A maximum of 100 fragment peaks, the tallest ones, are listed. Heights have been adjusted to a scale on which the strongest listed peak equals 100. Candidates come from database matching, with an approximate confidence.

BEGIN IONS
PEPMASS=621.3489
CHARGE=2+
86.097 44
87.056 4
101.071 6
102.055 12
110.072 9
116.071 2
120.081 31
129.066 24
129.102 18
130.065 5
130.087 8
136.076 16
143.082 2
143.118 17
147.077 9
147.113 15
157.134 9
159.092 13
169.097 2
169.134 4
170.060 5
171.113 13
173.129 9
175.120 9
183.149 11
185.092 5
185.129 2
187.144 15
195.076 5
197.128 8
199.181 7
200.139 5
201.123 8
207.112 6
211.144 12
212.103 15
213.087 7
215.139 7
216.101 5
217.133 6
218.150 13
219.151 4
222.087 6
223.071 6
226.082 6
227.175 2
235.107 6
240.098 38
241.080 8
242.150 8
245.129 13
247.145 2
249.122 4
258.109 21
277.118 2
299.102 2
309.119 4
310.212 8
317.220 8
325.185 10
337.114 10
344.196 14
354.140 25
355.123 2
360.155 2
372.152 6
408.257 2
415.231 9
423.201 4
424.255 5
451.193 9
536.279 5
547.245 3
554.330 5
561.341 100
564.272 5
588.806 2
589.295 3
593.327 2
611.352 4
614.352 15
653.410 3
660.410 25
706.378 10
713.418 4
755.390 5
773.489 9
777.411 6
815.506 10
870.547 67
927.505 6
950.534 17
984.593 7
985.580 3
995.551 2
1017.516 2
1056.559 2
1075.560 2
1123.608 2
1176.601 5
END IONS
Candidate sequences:
1. EQNPLVPFVAK (confidence 99%)
Theoretical neutral mass: 1240.6816 Da
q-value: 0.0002
Neutral mass: 1240.683 Da
Residues whose order the peaks leave open: E1-Q2, P7-F8
What each peak is: 86.10 (Imm-L/I); 87.06 (Imm-N); 101.07 (Imm-Q); 102.06 (a1); 120.08 (Imm-F); 129.10 (y1-H2O); 130.09 (y1-NH3); 143.12 (int(VA-CO)); 147.11 (y1); 169.13 (int(VP-CO)); 171.11 (int(VA)); 183.15 (int(PL-CO)); 197.13 (int(VP)); 200.14 (y2-H2O); 201.12 (y2-NH3); 211.14 (int(PL)); 212.10 (int(NP)); 217.13 (int(PF-CO)); 218.15 (y2); 219.15 (int(FV-CO)); 240.10 (b2-H2O); 241.08 (b2-NH3); 245.13 (int(PF)); 247.15 (int(FV)); 258.11 (b2); 310.21 (int(PLV)); 317.22 (y3); 325.19 (int(NPL)); 344.20 (int(VPF)); 354.14 (b3-H2O); 355.12 (b3-NH3); 372.15 (b3); 424.26 (int(NPLV)); 451.19 (b4-H2O); 561.34 (y5); 660.41 (y6); 773.49 (y7); 870.55 (y8); 984.59 (y9)

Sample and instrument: This one is from Sordaria macrospora. The sample: material: mycelium; medium: biomalt maize medium (BMM), liquid; time: 3 days growth; extract: anti-TagRFP-T pulldown, in-gel tryptic digest. enzyme=trypsin. Analysis was carried out on Q Exactive HF. Where isotope peaks gave a fragment's charge, it was converted to its singly charged m/z.